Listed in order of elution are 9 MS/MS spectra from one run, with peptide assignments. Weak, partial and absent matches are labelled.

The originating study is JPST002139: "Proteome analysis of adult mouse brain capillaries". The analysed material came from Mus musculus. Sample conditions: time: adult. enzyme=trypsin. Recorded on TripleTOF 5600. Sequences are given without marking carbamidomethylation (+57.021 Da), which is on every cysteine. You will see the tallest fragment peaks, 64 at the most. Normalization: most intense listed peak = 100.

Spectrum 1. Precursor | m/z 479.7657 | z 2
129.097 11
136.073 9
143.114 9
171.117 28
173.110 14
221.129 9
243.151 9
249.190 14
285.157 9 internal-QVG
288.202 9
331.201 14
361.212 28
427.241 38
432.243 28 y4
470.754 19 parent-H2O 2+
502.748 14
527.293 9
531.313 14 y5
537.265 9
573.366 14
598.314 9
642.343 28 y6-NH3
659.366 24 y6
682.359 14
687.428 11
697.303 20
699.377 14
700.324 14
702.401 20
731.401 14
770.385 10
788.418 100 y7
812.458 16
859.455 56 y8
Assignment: VAEQVGIDK, very likely
Cleavages seen: 5 of 8

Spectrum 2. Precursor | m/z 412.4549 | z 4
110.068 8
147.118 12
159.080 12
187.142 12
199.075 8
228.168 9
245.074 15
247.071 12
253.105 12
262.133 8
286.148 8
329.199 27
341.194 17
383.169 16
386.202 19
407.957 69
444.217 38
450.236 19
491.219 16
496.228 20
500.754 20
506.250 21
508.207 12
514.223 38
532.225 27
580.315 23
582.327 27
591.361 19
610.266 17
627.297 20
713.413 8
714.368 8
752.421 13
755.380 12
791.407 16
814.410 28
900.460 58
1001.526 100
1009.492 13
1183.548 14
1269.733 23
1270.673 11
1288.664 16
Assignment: no peptide assigned

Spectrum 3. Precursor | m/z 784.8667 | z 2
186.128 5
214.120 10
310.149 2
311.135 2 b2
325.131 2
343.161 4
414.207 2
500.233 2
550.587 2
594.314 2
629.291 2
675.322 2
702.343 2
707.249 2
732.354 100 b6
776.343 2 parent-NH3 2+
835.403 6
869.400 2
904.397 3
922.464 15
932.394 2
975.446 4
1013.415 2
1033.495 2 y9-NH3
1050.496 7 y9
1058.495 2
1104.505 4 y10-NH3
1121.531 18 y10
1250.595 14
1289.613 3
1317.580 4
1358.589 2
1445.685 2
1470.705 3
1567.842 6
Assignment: YFHARGNYDAAQR, likely

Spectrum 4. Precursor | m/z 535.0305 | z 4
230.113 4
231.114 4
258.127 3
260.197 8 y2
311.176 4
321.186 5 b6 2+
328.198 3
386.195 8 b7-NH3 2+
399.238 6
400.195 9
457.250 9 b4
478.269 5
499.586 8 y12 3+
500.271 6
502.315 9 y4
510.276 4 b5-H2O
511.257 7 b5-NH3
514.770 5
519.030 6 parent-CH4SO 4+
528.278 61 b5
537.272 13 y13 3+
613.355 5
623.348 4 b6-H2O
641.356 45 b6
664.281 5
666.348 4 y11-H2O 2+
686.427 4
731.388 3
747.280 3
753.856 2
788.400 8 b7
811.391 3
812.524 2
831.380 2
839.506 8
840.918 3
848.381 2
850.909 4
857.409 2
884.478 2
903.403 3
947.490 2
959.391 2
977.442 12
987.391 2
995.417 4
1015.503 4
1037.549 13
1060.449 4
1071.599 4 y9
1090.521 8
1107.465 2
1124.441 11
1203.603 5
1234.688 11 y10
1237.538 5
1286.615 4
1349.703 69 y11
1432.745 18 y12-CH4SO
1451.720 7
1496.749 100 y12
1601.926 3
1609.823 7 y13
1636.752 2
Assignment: KQEAAIM(+15.99)DYNRDIAEIIK, very likely
Cleavages seen: 8 of 17

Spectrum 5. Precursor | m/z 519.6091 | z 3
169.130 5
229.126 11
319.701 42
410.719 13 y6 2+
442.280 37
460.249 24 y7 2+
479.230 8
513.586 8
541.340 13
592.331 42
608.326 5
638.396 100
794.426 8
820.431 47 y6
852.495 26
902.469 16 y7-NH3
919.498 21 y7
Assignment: (-17.03)-QLRQEVVVCMRR, toss-up

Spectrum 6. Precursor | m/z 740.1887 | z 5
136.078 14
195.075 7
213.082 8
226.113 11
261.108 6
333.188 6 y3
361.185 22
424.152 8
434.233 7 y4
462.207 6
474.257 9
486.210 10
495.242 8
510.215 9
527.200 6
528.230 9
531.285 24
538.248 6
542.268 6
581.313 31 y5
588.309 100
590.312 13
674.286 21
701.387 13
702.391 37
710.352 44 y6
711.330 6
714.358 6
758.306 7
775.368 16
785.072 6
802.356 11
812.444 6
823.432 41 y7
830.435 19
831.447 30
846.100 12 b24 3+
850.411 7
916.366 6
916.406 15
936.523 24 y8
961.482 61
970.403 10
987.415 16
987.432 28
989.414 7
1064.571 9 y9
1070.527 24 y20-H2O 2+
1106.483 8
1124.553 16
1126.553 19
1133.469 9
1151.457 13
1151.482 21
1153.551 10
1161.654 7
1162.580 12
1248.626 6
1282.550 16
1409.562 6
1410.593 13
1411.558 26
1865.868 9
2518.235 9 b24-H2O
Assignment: LVPLEHGEIHTSLINGRPSADDPSPQLLEFTSAR, toss-up

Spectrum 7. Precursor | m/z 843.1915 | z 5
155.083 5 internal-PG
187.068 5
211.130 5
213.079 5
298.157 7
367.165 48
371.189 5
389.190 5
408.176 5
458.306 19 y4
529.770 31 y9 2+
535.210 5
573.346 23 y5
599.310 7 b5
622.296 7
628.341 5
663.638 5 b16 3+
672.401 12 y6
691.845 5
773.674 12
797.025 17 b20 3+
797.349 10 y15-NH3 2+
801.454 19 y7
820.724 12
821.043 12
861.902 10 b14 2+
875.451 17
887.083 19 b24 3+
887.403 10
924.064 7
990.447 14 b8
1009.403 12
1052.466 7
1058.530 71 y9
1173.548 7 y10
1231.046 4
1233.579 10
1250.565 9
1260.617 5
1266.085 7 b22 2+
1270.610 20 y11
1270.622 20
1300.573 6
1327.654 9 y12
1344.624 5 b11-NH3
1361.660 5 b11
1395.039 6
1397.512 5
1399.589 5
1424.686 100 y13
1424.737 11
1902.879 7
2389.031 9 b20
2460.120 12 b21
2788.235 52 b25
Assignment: RVDIDEFDENKFVDEHEEAAAAAGEPGPDPCEVDGLLR, very likely
Cleavages seen: 18 of 37

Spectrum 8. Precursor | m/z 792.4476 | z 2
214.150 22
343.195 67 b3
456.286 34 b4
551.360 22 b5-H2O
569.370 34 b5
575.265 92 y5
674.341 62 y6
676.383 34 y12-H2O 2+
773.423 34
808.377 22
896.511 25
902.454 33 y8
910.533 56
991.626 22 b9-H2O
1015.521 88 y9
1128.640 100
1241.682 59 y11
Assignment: TLQIILEVVPEDSK, very likely
Cleavages seen: 6 of 13

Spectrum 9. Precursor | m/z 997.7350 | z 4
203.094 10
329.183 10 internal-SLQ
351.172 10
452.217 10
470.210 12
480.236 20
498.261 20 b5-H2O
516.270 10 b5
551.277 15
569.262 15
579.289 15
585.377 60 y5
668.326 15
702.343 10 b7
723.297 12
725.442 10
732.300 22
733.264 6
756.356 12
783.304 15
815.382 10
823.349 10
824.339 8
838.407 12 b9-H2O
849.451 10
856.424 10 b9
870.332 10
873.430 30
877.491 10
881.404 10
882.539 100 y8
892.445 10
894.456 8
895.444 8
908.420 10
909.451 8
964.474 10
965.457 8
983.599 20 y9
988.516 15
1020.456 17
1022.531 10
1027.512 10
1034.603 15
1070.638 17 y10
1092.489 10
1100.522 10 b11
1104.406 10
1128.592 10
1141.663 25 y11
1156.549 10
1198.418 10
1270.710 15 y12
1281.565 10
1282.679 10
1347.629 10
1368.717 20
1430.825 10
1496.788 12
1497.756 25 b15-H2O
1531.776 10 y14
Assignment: DSVTLADGPMLSLQSVTFDSAGTYTCEASTPTVPLLSR, very likely
Cleavages seen: 11 of 37